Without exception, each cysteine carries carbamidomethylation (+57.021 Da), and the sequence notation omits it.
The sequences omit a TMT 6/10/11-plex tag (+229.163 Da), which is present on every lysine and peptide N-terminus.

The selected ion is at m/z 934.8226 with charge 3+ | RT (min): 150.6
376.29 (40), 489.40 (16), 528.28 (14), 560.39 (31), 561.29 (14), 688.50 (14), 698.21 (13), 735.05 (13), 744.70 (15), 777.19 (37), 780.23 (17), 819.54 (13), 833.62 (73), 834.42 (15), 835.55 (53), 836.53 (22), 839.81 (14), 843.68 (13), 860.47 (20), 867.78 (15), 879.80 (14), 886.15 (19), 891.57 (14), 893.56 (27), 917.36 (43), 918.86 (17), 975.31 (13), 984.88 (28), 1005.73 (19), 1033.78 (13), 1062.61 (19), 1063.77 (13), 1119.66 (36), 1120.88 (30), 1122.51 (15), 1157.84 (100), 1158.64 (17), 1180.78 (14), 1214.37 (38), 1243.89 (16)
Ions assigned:
- 376.29: y1+
- 489.40: y2+
- 560.39: y3+
- 688.50: y4+
- 835.55: y5+
- 1005.73: y7+
- 1062.61: y8+
- 1119.66: y9+
- 893.56: y15++
- 984.88: b18++
- 1122.51: b20++
- 1157.84: b21++
- 1214.37: b22++
- 777.19: b13-H2O++
- 833.62: b14-H2O++
- 561.29: y3+ isotope
- 836.53: y5+ isotope
- 1063.77: y8+ isotope
Matches:
1. IVDDCGGAFTM[Oxidation]GTIGGGIFQAIK - confident, 99%
Error: -1.4 ppm
Matched intensity: 61%
Backbone bonds with an ion: 9 of 22
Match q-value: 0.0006
Source protein: Mitochondrial import inner membrane translocase subunit Tim17-A (TIMM17A, Q99595)
Taxon: Homo sapiens
Observed mass: 2801.446 Da
Residues whose order the peaks leave open: I1-A8, F9-I14, G17-I18

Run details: Species of origin: Homo sapiens. The sample: fraction: 2. Protein cleavage by trypsin. The peptide ions were fragmented by CID; the mass spectrometer was Orbitrap Fusion Lumos. Expect fragment mass errors of up to 0.5 m/z.